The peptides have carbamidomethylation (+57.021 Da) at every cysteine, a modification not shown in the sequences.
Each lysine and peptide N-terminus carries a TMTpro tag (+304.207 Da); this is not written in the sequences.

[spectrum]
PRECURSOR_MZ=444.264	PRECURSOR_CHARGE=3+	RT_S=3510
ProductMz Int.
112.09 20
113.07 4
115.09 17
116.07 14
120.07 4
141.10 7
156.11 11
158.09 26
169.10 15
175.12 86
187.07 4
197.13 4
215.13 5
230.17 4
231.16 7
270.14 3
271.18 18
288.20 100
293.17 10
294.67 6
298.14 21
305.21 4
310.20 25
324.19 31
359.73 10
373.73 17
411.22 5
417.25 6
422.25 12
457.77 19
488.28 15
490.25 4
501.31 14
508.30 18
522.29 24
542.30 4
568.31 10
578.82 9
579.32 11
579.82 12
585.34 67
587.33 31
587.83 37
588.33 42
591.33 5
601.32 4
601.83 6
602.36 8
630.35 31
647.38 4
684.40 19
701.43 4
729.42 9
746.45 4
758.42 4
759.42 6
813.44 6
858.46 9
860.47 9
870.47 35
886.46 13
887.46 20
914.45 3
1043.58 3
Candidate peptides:
1. RGEVPAELR (0.99)
Modifications: only the fixed ones
Chemical formula: C51[13C]7H100N16[15N]2O17
Explained intensity: 64%
Cleavages seen: 8 of 8
Protein's organism: Homo sapiens
Precursor neutral mass: 1329.770 Da
Order taken from the database: none
Explained peaks:
112.09,R-NH3 immonium
141.10,int(PA-CO)
158.09,y1-NH3
169.10,int(PA)
175.12,y1
187.07,int(GE)
197.13,int(VP)
231.16,b1++
271.18,y2-NH3
288.20,y2
293.17,y5++
298.14,int(PAE)
305.21,tag ion
324.19,b3++
373.73,b4++
411.22,int(PAEL)
417.25,y3
422.25,b5++
457.77,b6++
488.28,y4
501.31,b2-NH3
522.29,b7++
568.31,y5-NH3
585.34,y5
630.35,b3-NH3
647.38,b3
684.40,y6
729.42,b4-NH3
746.45,b4
813.44,y7
870.47,y8
1043.58,b7

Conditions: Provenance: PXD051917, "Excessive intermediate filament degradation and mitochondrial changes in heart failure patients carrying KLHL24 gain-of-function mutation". Taxon: Homo sapiens. The digesting enzyme was trypsin. Instrument used: Orbitrap Exploris 480. Fragmentation used: HCD.